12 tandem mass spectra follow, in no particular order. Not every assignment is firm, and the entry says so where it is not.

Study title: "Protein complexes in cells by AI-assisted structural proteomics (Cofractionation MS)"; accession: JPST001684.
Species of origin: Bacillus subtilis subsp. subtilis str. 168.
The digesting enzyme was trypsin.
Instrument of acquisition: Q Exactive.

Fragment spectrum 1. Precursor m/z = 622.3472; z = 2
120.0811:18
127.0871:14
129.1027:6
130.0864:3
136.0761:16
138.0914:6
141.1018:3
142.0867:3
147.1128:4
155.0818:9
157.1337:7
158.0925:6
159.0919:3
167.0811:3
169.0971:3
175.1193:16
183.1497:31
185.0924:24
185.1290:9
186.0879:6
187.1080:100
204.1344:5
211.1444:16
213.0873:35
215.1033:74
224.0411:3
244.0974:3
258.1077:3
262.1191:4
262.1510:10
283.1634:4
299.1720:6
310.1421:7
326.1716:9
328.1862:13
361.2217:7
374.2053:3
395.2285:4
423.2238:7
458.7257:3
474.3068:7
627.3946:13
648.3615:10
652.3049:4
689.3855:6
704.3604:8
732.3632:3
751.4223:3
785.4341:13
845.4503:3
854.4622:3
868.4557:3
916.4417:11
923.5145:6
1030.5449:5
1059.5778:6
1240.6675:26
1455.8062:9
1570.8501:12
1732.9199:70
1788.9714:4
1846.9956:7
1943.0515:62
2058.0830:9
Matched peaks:
- y1, 147.1128
- y2, 204.1344
- y7, 689.3855
- y11, 1059.5778
- b2, 185.1290
- y1-18, 129.1027
- y1-17, 130.0864
- y2-17, 187.1080
- y8-17, 785.4341
- a2, 157.1337
Candidates:
1. IAADALGLSDIGK | 90%
Precursor mass error: -1.7 ppm
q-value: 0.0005

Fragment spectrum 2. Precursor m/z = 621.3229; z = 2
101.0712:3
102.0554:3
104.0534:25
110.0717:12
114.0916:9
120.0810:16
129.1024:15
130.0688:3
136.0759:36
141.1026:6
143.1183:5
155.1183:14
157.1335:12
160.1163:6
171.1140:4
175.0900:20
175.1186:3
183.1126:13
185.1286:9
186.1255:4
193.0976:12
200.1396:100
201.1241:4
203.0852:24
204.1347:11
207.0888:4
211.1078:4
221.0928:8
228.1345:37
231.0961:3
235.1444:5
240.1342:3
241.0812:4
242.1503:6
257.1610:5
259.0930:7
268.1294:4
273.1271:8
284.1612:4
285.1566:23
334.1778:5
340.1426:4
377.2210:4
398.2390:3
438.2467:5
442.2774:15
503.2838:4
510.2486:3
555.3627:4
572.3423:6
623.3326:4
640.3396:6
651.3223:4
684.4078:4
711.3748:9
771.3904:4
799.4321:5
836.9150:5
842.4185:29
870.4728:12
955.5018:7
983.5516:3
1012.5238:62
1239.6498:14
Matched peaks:
- y1, 175.1186
- y4, 442.2774
- y5, 555.3627
- y6, 684.4078
- y7, 799.4321
- y8, 870.4728
- y9, 983.5516
- b2, 259.0930
- b2-18, 241.0812
- a1, 102.0554
- a2, 231.0961
Candidates:
1. EEIADEIPIGR | 90%
Precursor mass error: +1.1 ppm
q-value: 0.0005

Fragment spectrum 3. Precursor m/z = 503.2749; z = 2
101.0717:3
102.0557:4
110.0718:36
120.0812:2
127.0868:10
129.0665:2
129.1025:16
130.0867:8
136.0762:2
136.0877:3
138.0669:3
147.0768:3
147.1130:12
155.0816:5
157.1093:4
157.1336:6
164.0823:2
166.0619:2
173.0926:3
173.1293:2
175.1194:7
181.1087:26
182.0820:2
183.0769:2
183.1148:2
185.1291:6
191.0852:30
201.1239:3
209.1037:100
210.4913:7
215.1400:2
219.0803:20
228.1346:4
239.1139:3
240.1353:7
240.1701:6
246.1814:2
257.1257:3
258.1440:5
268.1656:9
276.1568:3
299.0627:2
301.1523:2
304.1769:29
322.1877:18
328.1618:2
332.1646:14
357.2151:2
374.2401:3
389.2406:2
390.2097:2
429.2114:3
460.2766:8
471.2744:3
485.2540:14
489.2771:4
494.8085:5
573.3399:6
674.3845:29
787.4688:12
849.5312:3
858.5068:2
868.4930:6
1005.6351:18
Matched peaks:
- y1, 147.1130
- y2, 246.1814
- y3, 374.2401
- y5, 573.3399
- y6, 674.3845
- y7, 787.4688
- y8, 858.5068
- b2, 219.0803
- b3, 332.1646
- y1-18, 129.1025
- y1-17, 130.0867
- y3-17, 357.2151
- b2-64, 155.0816
- b3-64, 268.1656
- a2, 191.0852
- precursor-64^2, 471.2744
- internal TAQ, 301.1523
- internal AQQ, 328.1618
- internal TAQQ, 429.2114
- Imm-Q, 101.0717
Candidates:
1. M(+15.99)AITAQQVK | 99%
Precursor mass error: +2.8 ppm
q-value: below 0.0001

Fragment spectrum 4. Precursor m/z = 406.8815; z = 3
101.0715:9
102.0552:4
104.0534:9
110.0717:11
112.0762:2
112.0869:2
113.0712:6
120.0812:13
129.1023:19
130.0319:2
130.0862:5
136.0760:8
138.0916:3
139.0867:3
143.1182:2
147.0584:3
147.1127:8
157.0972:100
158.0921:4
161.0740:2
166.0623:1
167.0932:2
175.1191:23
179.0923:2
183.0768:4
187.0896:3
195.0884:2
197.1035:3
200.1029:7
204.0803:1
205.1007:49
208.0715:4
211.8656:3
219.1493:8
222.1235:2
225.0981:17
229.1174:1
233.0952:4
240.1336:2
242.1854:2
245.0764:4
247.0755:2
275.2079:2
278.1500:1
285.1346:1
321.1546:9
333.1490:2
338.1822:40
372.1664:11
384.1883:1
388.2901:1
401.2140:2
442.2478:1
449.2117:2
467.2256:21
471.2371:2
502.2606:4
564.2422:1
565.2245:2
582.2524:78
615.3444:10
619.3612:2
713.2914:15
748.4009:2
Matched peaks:
- y1, 147.1127
- y2, 275.2079
- y3, 388.2901
- y5, 619.3612
- y6, 748.4009
- b2, 225.0981
- b3, 372.1664
- b4, 471.2371
- y1-18, 129.1023
- y1-17, 130.0862
- a2, 197.1035
- Imm-E, 102.0552
- Imm-H, 110.0717
- Imm-F, 120.0812
Candidates:
1. SHFVEGC[+71.0371]LKK | 90%

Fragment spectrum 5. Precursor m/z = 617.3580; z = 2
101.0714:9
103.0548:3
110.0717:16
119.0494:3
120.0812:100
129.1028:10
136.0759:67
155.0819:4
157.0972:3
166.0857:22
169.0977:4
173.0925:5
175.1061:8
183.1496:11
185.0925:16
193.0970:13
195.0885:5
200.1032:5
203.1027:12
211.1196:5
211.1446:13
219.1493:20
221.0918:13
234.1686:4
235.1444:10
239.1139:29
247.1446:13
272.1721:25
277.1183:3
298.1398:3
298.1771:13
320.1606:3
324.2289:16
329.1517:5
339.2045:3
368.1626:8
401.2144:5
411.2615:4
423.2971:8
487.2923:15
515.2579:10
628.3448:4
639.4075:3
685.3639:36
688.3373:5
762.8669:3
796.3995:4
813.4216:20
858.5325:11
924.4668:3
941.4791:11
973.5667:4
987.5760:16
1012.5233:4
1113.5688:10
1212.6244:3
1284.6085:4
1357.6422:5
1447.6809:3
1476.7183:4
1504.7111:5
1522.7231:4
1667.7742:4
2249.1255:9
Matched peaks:
- y8, 858.5325
- y9, 987.5760
- b2, 247.1446
- y1-18, 129.1028
- a2, 219.1493
- Imm-F, 120.0812
Candidates:
1. VFEGELSVLIK | 60%
2. something unlisted | 40%

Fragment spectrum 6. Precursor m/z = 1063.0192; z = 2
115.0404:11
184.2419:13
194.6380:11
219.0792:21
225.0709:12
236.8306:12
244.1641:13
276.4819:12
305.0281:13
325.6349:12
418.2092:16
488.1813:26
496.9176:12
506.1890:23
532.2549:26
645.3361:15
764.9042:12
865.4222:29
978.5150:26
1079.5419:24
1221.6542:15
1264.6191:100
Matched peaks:
- y2, 244.1641
- y3, 418.2092
- y4, 532.2549
- y5, 645.3361
- y7, 865.4222
- y8, 978.5150
- y9, 1079.5419
- y11, 1264.6191
- b2, 219.0792
- b5, 506.1890
- b5-18, 488.1813
Candidates:
1. SMESAIEIGQTLGYINC[+71.0371]PK | 90%

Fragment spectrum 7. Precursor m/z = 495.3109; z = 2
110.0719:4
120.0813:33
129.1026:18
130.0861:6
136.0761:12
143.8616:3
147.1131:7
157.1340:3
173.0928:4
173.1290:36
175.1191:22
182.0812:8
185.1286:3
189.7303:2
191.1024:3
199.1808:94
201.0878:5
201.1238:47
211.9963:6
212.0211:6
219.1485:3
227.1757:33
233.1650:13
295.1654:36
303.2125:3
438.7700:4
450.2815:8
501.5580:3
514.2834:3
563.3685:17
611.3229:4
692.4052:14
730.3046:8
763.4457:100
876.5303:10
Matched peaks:
- y1, 175.1191
- y2, 303.2125
- y3, 450.2815
- y4, 563.3685
- y5, 692.4052
- y6, 763.4457
- y7, 876.5303
- y7^2, 438.7700
- b2, 227.1757
- a2, 199.1808
- internal IA-28, 157.1340
- internal AE-28, 173.0928
- internal IA, 185.1286
- internal AE, 201.0878
- Imm-F, 120.0813
Candidates:
1. IIAEIFKR | 99%
Precursor mass error: +0.3 ppm
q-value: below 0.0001

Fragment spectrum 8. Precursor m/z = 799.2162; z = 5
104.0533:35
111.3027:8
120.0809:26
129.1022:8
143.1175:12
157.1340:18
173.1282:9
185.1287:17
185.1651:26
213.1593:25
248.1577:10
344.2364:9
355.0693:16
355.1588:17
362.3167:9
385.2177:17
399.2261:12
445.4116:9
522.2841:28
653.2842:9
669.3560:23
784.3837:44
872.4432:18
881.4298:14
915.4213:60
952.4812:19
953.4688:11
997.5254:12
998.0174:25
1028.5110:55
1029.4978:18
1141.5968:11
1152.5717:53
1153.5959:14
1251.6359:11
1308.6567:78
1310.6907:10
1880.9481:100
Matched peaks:
- y2, 248.1577
- y3, 385.2177
- y4, 522.2841
- y7, 881.4298
- y8, 952.4812
- y10, 1152.5717
- y11, 1251.6359
- y12, 1308.6567
- y18, 1880.9481
- y19^2, 997.5254
- b2, 185.1287
- b7, 669.3560
- b8, 784.3837
- b9, 915.4213
- b10, 1028.5110
- b11, 1141.5968
- y1-18, 129.1022
- y22-17^2, 1153.5959
- a2, 157.1340
- internal LV-28, 185.1651
- internal LV, 213.1593
- internal LGLD, 399.2261
- Imm-M, 104.0533
Candidates:
1. LAEQAGVDMILVGDSLGMVVLGLDSTVGVTVADMIHHTK | 90%
Precursor mass error: -0.6 ppm
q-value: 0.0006

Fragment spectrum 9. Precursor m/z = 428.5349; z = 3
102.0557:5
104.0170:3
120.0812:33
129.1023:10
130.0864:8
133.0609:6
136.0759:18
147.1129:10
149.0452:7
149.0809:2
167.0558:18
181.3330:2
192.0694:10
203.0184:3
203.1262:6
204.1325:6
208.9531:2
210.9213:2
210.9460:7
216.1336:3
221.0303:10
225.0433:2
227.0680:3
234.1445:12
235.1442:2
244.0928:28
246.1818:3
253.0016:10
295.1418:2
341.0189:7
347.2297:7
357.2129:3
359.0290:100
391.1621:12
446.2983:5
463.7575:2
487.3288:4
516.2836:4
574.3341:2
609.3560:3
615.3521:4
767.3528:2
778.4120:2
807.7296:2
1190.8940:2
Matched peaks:
- y1, 147.1129
- y2, 246.1818
- b2, 244.0928
- b3, 391.1621
- y1-18, 129.1023
- y1-17, 130.0864
- y3-18, 357.2129
- b2-17, 227.0680
- Imm-E, 102.0557
- Imm-F, 120.0812
Candidates:
1. DQFFEQNEVK | 90%
Precursor mass error: -0.1 ppm
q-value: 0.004

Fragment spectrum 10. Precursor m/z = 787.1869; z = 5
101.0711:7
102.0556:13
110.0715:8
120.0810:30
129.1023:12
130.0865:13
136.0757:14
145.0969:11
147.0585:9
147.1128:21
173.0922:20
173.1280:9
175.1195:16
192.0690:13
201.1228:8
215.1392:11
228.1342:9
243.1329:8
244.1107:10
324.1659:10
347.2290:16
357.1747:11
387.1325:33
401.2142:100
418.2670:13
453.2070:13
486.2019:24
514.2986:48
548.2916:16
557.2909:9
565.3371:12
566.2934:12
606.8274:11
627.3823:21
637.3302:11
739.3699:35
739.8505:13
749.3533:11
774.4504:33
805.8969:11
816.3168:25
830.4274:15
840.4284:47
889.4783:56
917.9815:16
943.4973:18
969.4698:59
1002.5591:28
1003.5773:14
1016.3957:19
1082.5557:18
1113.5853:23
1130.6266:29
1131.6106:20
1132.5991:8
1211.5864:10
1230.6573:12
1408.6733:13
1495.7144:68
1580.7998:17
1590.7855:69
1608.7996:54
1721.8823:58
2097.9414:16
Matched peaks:
- y1, 147.1128
- y3, 347.2290
- y4, 418.2670
- y5, 565.3371
- y7, 840.4284
- y8, 969.4698
- y9, 1082.5557
- y18, 2097.9414
- b3, 324.1659
- b4, 453.2070
- b5, 566.2934
- b6, 637.3302
- b13, 1408.6733
- b14, 1495.7144
- b15, 1608.7996
- b16, 1721.8823
- b17^2, 917.9815
- y1-18, 129.1023
- y1-17, 130.0865
- y4-17^2, 201.1228
- b14-17^2, 739.8505
- b15-18, 1590.7855
- a15, 1580.7998
- internal TL, 215.1392
- internal EL, 243.1329
- internal PC[+71.0371]D, 387.1325
- internal PC[+71.0371]DV, 486.2019
- Imm-E, 102.0556
- Imm-H, 110.0715
- Imm-F, 120.0810
Candidates:
1. SVHELAGTLDRNDSIILPC[+71.0371]DVTNDAEIETC[+71.0371]FASIK | 90%

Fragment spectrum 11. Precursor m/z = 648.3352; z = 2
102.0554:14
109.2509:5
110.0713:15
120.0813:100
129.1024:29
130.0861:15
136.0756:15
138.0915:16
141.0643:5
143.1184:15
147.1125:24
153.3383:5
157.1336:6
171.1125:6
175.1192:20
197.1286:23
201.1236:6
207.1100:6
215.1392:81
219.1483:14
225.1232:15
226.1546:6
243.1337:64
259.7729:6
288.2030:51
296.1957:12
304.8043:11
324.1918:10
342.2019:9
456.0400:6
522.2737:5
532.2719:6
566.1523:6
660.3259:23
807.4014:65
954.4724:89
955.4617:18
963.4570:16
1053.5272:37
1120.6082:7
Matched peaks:
- y1, 175.1192
- y2, 288.2030
- y4, 532.2719
- y5, 660.3259
- y6, 807.4014
- y7, 954.4724
- y8, 1053.5272
- b2, 243.1337
- b3, 342.2019
- b2-18, 225.1232
- b3-18, 324.1918
- a1, 102.0554
- a2, 215.1392
- internal VFFQ, 522.2737
- Imm-F, 120.0813
Candidates:
1. ELVFFQEDLR | 99%
Precursor mass error: +0.1 ppm
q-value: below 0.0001

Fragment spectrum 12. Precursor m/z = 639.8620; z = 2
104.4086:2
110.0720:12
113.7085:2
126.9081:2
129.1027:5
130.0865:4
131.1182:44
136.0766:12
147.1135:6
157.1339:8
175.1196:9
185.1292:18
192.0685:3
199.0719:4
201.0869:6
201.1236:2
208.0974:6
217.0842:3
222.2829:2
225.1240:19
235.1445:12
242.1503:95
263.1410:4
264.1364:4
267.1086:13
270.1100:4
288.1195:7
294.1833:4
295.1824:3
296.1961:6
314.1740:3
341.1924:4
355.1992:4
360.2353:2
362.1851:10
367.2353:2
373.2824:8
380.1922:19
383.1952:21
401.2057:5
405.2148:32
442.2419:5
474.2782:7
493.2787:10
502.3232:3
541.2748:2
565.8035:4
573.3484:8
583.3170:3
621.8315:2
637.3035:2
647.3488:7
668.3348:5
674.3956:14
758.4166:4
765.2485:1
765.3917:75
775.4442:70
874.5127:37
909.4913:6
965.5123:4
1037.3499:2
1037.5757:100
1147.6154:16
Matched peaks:
- y1, 147.1135
- y3, 360.2353
- y4, 474.2782
- y5, 573.3484
- y6, 674.3956
- y7, 775.4442
- y8, 874.5127
- y9, 1037.5757
- y10^2, 583.3170
- b2, 242.1503
- b3, 405.2148
- y1-18, 129.1027
- y1-17, 130.0865
- y7-17, 758.4166
- y10-18, 1147.6154
- b2-17, 225.1240
- internal VT, 201.1236
- internal YV-28, 235.1445
- internal YV, 263.1410
- Imm-Y, 136.0766
Candidates:
1. LQYVTTVNGRK | 99%
Precursor mass error: +0.2 ppm
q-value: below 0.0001